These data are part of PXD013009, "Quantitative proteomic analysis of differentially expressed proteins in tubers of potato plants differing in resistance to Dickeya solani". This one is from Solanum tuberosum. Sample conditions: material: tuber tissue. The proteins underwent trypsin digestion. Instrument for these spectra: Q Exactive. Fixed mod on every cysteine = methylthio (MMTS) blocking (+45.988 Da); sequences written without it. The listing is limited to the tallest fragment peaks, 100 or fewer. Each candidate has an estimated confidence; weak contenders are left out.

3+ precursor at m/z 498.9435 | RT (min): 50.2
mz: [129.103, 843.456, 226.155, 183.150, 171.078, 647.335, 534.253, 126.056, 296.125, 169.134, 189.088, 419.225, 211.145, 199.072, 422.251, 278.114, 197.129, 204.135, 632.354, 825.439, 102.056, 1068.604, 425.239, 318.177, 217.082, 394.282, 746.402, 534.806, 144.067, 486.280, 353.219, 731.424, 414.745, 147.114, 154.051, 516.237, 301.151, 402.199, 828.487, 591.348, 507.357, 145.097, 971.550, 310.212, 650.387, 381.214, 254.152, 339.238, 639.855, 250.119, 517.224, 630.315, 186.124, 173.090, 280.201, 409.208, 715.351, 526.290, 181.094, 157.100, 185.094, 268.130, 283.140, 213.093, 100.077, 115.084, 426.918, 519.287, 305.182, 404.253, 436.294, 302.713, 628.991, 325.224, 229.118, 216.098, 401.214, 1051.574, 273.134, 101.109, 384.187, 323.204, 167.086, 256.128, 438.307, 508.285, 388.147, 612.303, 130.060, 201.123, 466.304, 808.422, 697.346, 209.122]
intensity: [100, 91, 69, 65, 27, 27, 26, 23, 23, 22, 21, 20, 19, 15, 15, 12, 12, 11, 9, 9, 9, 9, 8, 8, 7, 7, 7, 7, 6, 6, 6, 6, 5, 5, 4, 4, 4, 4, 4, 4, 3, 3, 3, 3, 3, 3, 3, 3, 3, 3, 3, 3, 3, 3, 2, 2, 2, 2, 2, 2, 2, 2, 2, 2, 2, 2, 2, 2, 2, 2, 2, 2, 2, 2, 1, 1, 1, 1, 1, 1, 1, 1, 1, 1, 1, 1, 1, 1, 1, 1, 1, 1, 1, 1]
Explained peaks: y(1) +K (147.11), y(2) +G (204.14), y(3) +N (318.18), y(4) +T (419.23), y(5) +D (534.25), y(6) +L (647.34), y(7) +V (746.40), y(8) +P (843.46), y(9) +K (971.55), y(9)²⁺ (486.28), y(10) +P (1068.60), y(10)²⁺ (534.81), y(11)²⁺ +L (591.35), y(12)³⁺ +P (426.92), b(2) +ES (217.08), y(1)-H2O (129.10), y(2)-H2O (186.12), y(3)-NH3 (301.15), y(4)-H2O (401.21), y(4)-NH3 (402.20), y(5)-H2O (516.24), y(5)-NH3 (517.22), y(6)-NH3 (630.32), y(8)-H2O (825.44), y(10)-NH3 (1051.57), y(10)-NH3²⁺ (526.29), b(2)-H2O (199.07), b(3)-H2O (296.13), b(4)-H2O (409.21), a(1) (102.06), a(2) (189.09), int PVL (310.21), int KPV (325.22), int LPK (339.24), int DTNG (388.15), int PVLD (425.24), int PLPK (436.29), int KPVL (438.31), int PKPVLD (650.39), imm. K (101.11)
Best match: ESPLPKPVLDTNGK
Est. probability: 99%
Modifications: none | Molecular formula: C66H111N17O22 | Calculated mass: 1493.8090 Da | Precursor mass error: -0.2 ppm | Explained intensity: 55% | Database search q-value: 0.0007 | Measured neutral mass: 1493.809 Da